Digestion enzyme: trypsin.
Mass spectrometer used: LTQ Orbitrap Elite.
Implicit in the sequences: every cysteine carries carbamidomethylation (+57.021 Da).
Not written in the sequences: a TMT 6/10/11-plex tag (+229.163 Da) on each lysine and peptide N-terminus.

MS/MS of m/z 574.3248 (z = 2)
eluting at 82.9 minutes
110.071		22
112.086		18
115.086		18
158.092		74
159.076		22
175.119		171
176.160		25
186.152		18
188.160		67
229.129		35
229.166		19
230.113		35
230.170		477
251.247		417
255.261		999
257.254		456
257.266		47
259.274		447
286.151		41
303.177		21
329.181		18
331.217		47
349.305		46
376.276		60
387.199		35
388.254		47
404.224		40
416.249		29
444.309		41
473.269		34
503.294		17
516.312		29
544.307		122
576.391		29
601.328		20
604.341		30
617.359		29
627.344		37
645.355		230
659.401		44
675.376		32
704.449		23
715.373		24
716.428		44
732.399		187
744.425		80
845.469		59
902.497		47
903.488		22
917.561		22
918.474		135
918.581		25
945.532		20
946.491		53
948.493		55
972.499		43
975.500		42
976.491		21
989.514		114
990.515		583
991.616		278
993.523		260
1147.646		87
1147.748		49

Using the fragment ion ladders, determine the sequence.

For the precursor at m/z 574.3248 in charge state 2+, the neutral mass is 1146.635 Da.

y ions in order from the C-terminus, measured from water plus a proton (19.018):
y1 175.119: +156.101 = R
y 303.177: +128.058 = a gap, perhaps Q, or A + G
y 404.224: +101.047 = T
y 503.294: +99.070 = V
y 604.341: +101.047 = T
y 675.376: +71.035 = A
y 732.399: +57.023 = G
Beyond the last y ion, up to the whole peptide (MH+): 415.24 = W with the terminal +229.16

With a proton (1.007) as the starting point, the b ladder from the N-terminus reads:
b1 416.249: +415.242 = W with the terminal +229.16
b2 473.269: +57.020 = G
b3 544.307: +71.038 = A
b4 645.355: +101.048 = T
b5 744.425: +99.070 = V
b6 845.469: +101.044 = T
b7 902.497: +57.028 = G
Subtracting water and the last b ion from MH+: 227.13 = a gap, perhaps A + R, or L/I + N, or Q + V

From b 902.497, y 175.119 and the neutral mass: 71.03 = A

With a calculated mass of 1146.635 Da, WGATVTGAR is the matched peptide.

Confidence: 99%
Peak annotations:
- y1, 175.119
- y3, 303.177
- y4, 404.224
- y5, 503.294
- y6, 604.341
- y7, 675.376
- y8, 732.399
- b1, 416.249
- b2, 473.269
- b3, 544.307
- b4, 645.355
- b5, 744.425
- b6, 845.469
- b7, 902.497
- y1-NH3, 158.092
- y2-NH3, 229.129
- y3-NH3, 286.151
- y4-NH3, 387.199
- y8-NH3, 715.373
- b4-H2O, 627.344
- a1, 388.254
- a3, 516.312
- a4, 617.359
- a5, 716.428
- parent, 1147.646
- GAT internal, 230.113
- GATV internal, 329.181
- immonium R-NH3, 112.086
- intact tag, 230.170